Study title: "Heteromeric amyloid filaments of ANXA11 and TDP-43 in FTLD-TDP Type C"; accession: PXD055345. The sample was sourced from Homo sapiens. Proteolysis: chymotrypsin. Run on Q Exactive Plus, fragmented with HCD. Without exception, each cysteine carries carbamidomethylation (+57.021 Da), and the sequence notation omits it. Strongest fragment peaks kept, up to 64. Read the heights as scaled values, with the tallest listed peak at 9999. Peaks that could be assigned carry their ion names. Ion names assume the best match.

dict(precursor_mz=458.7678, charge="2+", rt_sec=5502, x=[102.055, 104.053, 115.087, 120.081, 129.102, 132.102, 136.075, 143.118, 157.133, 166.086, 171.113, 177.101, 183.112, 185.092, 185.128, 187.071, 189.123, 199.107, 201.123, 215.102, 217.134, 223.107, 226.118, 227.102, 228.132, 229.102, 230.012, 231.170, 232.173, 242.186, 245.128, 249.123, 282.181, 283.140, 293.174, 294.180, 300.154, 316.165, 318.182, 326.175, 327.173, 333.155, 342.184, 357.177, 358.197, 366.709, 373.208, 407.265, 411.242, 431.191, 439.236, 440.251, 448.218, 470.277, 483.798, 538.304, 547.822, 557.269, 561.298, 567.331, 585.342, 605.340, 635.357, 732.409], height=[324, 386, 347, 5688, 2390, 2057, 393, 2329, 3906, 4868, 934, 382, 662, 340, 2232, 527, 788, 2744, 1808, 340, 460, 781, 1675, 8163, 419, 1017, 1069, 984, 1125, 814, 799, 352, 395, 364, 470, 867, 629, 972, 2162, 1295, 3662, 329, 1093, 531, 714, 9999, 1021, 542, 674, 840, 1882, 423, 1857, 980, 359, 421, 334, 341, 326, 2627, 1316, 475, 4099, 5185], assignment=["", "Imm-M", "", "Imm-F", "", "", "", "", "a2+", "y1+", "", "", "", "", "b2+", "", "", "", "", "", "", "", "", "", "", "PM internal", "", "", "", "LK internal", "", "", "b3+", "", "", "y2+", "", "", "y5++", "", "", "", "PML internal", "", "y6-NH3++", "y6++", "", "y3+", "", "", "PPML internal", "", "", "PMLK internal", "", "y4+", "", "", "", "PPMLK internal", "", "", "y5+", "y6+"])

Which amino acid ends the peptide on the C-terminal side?
F = phenylalanine.

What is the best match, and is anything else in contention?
{"LAPPMLKF": "secure, 99%"}

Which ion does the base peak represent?
Ion y6++ is the peak at m/z 366.709: the last 6 residues (PPMLKF), charge 2+.

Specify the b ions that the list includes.
b2 and b3.